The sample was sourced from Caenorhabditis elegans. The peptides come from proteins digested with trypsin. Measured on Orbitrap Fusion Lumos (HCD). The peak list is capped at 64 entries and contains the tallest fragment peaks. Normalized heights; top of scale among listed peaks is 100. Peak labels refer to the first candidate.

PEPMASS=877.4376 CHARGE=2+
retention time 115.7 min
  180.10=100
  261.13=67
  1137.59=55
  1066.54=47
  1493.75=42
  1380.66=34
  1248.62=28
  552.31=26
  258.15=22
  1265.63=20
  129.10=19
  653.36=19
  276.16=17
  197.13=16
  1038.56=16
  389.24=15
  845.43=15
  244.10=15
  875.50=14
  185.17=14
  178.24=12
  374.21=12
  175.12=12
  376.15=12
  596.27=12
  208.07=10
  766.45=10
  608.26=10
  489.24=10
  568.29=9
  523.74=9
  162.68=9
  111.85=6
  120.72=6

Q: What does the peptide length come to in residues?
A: It contains 15 residues.

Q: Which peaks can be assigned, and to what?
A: y2 +EK = 276.16 | y3 +I = 389.24 | y4 +Y = 552.31 | y5 +T = 653.36 | y6 +L = 766.45 | y9 +GNE = 1066.54 | y10 +A = 1137.59 | y11 +Q = 1265.63 | y12 +D = 1380.66 | y13 +L = 1493.75 | b2 +IM(+15.99) = 261.13 | b3 +L = 374.21 | b4 +D = 489.24 | y1-H2O = 129.10 | y2-H2O = 258.15 | y11-NH3 = 1248.62 | b2-CH4SO = 197.13 | internal M(+15.99)LD = 376.15

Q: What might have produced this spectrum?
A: IM(+15.99)LDQAGNELTYIEK
Reliability: very strong, 99%

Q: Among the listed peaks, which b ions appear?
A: b2, b3 and b4.

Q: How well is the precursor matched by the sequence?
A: Theory gives m/z 877.4375; the error is then +0.1 ppm.

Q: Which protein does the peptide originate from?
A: Serine/threonine-protein kinase plk-1 (plk-1, P34331), residues 444 to 458.